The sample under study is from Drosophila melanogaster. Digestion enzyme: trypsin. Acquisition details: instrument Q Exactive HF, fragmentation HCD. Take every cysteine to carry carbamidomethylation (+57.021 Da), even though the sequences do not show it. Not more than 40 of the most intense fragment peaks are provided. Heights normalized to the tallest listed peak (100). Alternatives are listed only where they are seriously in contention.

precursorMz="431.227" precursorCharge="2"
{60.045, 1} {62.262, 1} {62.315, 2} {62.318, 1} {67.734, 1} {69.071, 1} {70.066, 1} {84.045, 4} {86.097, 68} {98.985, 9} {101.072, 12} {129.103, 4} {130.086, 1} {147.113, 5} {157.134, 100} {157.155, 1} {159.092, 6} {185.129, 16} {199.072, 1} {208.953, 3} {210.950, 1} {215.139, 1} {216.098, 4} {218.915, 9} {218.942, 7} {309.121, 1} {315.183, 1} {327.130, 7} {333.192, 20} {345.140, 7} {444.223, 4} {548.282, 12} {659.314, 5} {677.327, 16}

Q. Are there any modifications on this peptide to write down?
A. Negative.

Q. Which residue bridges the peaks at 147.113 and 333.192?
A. Spacing 186.079 -> tryptophan (W), residue mass 186.079.

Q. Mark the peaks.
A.
147.113 → y1
333.192 → y2
548.282 → y4
677.327 → y5
185.129 → b2
129.103 → y1-H2O
130.086 → y1-NH3
315.183 → y2-H2O
444.223 → y3-NH3
659.314 → y5-H2O
157.134 → a2
216.098 → int SQ
327.130 → int ESQ-H2O
345.140 → int ESQ
60.045 → Imm-S
84.045 → Imm-E-H2O
86.097 → Imm-L/I
101.072 → Imm-Q
159.092 → Imm-W

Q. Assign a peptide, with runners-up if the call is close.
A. {"AIESQWK": 0.95}